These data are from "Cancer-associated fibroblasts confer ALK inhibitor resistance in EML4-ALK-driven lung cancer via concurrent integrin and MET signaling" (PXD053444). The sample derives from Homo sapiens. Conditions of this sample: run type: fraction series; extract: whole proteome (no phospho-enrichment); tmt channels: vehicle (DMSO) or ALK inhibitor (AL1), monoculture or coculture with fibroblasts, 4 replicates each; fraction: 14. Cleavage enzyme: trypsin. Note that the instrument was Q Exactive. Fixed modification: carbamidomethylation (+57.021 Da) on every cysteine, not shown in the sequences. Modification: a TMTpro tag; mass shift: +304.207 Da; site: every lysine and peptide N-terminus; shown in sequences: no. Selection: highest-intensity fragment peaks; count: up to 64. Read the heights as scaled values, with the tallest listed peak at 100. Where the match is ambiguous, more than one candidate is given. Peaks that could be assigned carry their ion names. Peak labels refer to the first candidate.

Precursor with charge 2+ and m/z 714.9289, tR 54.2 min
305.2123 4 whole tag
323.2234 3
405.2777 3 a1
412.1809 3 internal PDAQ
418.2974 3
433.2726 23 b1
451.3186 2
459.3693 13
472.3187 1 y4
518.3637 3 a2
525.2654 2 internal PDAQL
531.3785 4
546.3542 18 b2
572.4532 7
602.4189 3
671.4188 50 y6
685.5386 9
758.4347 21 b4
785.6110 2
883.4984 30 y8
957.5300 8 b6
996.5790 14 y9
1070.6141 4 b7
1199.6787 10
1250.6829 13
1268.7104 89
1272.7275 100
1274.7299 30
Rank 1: QLPDAQLLAR
Probability: 0.99
Modified residues: only the fixed ones
Calculated mass: 1427.8421 Da
Error: +0.8 ppm
Protein match: Prostaglandin G/H synthase 1 (PTGS1, P23219)
Residues: 169-178
Taxon: Homo sapiens
Observed mass: 1427.843 Da
Order not fixed by the main ion series: P3-D4, A5-Q6, L8-R10